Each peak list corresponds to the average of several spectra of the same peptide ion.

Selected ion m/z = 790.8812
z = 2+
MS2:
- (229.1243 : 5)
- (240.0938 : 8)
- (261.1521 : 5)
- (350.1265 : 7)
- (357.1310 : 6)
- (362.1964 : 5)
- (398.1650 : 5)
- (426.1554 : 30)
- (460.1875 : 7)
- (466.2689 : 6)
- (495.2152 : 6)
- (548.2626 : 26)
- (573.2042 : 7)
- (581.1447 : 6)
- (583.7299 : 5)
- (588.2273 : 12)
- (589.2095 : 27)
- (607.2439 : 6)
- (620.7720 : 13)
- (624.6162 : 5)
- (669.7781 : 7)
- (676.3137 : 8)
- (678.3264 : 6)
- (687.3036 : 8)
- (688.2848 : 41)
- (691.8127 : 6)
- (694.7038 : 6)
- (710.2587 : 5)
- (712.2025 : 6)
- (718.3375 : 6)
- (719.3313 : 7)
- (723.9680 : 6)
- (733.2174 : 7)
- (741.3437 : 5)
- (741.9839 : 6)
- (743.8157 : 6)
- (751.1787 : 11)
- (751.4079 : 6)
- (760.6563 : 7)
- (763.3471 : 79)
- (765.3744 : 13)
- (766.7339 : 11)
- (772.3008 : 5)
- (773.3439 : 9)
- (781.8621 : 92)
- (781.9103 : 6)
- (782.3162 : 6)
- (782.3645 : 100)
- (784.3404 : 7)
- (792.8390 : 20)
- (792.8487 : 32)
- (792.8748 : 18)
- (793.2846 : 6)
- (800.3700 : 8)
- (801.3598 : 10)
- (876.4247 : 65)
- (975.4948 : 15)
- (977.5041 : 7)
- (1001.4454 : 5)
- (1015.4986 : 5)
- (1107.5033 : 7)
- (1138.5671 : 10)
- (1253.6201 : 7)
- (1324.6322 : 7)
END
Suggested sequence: QQADYVISQADTNK (99%)
PTMs: none
Formula: C66H105N19O26
Calculated monoisotopic mass: 1579.7478 Da
Peak labels: 229.1243 is a2 | 240.0938 is b2-NH3 | 261.1521 is y2 | 350.1265 is int ADY | 362.1964 is y3 | 426.1554 is b4-NH3 | 460.1875 is y4-NH3 | 548.2626 is y5 | 588.2273 is b5-H2O | 589.2095 is b5-NH3 | 676.3137 is y6 | 687.3036 is b6-H2O | 688.2848 is b6-NH3 | 718.3375 is y13-NH3²⁺ | 763.3471 is y7 | 781.8621 is precursor-H2O²⁺ | 782.3645 is precursor-NH3²⁺ | 800.3700 is b7-H2O | 801.3598 is b7-NH3 | 876.4247 is y8 | 975.4948 is y9 | 1015.4986 is b9-H2O | 1138.5671 is y10 | 1253.6201 is y11 | 1324.6322 is y12

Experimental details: The sample was prepared from Zea mays. Ion dissociation was performed by CID.